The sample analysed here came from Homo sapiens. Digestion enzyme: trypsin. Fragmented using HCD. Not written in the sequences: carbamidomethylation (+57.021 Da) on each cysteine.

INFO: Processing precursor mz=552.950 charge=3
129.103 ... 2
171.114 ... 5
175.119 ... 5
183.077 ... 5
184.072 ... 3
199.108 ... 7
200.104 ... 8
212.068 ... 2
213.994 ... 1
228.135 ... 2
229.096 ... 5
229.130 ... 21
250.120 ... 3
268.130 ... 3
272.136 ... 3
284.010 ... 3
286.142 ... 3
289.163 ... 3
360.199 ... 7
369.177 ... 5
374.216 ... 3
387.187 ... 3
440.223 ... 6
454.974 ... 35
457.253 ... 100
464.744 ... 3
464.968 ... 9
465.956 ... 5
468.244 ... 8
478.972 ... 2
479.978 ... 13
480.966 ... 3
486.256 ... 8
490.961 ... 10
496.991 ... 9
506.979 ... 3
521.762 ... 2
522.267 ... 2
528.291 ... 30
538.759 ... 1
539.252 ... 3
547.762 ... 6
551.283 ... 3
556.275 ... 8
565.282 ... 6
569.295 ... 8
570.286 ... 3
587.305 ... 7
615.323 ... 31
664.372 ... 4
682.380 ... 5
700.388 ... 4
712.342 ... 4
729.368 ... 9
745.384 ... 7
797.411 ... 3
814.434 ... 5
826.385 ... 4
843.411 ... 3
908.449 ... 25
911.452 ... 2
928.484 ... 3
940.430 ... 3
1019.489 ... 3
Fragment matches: 171.11 (a2+) | 175.12 (y1+) | 199.11 (b2+) | 228.14 (internal LN) | 229.10 (internal NN) | 229.13 (y4++) | 268.13 (b3-H2O+) | 272.14 (y2-NH3+) | 286.14 (b3+) | 289.16 (y2+) | 360.20 (y3+) | 369.18 (b4-H2O+) | 387.19 (b4+) | 440.22 (y4-NH3+) | 457.25 (y4+) | 468.24 (b5-H2O+) | 486.26 (b5+) | 528.29 (y5+) | 569.30 (b6-H2O+) | 587.31 (b6+) | 615.32 (y6+) | 682.38 (b7-H2O+) | 700.39 (b7+) | 712.34 (y7-NH3+) | 729.37 (y7+) | 797.41 (b8-NH3+) | 814.43 (b8+) | 826.39 (y8-NH3+) | 843.41 (y8+) | 911.45 (b9-NH3+) | 928.48 (b9+) | 940.43 (y9-NH3+)
Proposed peptide: TPSTVTLNNNSAPANR
Chance of being right: 0.99
Intensity explained: 61%
Cleavages seen: 14 of 15
Precursor neutral mass: 1655.828 Da
Residues whose order the peaks leave open: T1-P2